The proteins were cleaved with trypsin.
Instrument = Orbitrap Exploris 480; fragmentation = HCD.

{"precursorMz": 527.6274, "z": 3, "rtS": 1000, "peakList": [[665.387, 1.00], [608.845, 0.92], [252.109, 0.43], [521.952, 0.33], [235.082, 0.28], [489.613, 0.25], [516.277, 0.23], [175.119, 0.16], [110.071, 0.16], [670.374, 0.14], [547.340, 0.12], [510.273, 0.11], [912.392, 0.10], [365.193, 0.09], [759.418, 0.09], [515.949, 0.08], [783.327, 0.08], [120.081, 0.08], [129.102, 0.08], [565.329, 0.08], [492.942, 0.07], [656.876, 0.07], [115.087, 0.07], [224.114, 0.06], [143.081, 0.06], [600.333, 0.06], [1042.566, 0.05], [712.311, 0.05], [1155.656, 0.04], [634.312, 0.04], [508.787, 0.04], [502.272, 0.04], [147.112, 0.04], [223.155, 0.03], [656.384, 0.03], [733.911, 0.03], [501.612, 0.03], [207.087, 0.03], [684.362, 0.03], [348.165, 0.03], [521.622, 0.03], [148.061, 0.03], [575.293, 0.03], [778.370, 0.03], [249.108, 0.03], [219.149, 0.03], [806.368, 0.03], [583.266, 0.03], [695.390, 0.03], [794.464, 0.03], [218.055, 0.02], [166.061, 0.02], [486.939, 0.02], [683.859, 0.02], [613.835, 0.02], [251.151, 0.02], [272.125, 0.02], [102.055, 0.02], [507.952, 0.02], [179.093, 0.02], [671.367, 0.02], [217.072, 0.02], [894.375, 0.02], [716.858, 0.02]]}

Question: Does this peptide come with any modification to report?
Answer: No reportable modification.

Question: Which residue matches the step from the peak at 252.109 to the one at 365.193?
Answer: The separation is 113.084, consistent with leucine or isoleucine (L/I) at residue mass 113.084.

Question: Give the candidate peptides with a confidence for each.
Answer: NHISLTRPDLMKR
Posterior probability: 99%
Other contenders: none in contention

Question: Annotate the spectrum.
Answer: Imm-H = 110.071 | y(1) = 175.119 | HI-CO internal = 223.155 | a(2) = 224.114 | b(2)-NH3 = 235.082 | HI internal = 251.151 | b(2) = 252.109 | b(3)-NH3 = 348.165 | b(3) = 365.193 | y(12)^3+ = 489.613 | y(8)^2+ = 508.787 | parent-H2O^3+ = 521.622 | parent-NH3^3+ = 521.952 | y(4) = 547.340 | y(9)^2+ = 565.329 | y(10)-NH3^2+ = 600.333 | y(10)^2+ = 608.845 | y(11)-H2O^2+ = 656.384 | y(11)-NH3^2+ = 656.876 | y(11)^2+ = 665.387 | y(12)^2+ = 733.911 | y(6) = 759.418